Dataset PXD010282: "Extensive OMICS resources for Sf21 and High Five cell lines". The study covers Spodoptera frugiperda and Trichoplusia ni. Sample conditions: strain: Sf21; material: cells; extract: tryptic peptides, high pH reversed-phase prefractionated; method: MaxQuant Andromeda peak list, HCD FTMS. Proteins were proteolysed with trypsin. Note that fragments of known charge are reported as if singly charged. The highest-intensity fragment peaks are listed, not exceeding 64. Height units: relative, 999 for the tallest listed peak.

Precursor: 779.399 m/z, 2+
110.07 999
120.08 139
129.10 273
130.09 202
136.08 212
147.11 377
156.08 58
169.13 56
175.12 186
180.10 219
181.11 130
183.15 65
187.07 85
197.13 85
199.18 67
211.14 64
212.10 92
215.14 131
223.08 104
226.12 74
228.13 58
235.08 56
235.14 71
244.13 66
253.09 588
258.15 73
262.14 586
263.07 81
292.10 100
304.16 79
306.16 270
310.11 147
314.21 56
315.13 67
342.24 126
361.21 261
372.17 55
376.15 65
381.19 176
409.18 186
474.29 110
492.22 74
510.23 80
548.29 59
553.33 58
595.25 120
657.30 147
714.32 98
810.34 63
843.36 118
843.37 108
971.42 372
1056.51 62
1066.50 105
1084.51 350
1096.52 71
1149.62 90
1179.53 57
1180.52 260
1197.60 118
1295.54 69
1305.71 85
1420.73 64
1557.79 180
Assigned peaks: 147.11 = y1; 262.14 = y2; 361.21 = y3; 474.29 = y4; 1149.62 = y10; 1305.71 = y12; 1420.73 = y13; 253.09 = b2; 310.11 = b3; 409.18 = b4; 510.23 = b5; 657.30 = b6; 714.32 = b7; 843.37 = b8; 971.42 = b9; 1084.51 = b10; 1197.60 = b11; 129.10 = y1-H2O; 130.09 = y1-NH3; 244.13 = y2-H2O; 235.08 = b2-H2O; 292.10 = b3-H2O; 492.22 = b5-H2O; 1066.50 = b10-H2O; 381.19 = a4; 1056.51 = a10; 1557.79 = precursor; 187.07 = int GE; 258.15 = int GVT; 315.13 = int GEQ; 110.07 = Imm-H; 120.08 = Imm-F
Candidates, best first:
  HDGVTFGEQLIVDK (confident)
Modifications: none
Elemental formula: C69H108N18O23
Theoretical neutral mass: 1556.7835 Da
Matched intensity: 66%
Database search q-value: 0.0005
Neutral mass: 1556.783 Da